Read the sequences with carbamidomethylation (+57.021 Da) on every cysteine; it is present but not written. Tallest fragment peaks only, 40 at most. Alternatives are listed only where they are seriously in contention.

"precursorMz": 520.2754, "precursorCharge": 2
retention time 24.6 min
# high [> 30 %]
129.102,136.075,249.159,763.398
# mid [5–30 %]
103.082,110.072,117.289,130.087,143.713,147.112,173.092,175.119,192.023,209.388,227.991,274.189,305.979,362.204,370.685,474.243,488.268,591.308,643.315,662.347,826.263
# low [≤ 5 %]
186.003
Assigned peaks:
  129.102 y1-H2O
  130.087 y1-NH3
  136.075 Y immonium
  147.112 y1
  173.092 int. TA
  249.159 a2
  362.204 y3
  591.308 y5
  662.347 y6
  763.398 y7
Peptide call: YLTATQNTK (0.99)
Mods: none; Calculated mass: 1038.5346 Da; Explained intensity: 67%; Bond coverage: 5 of 8; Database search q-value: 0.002; Protein: Ral GTPase-activating protein subunit alpha-2 (RALGAPA2, Q2PPJ7); Position in protein: 316-324; Species: Homo sapiens

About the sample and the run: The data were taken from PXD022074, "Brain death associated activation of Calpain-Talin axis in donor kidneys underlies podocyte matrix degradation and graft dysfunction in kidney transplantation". Origin (species): Homo sapiens. Conditions of this sample: run type: fraction series; material: kidney cortex biopsy, pooled; fraction: gel slice 05. For digestion, trypsin was used. Instrument | Q Exactive HF.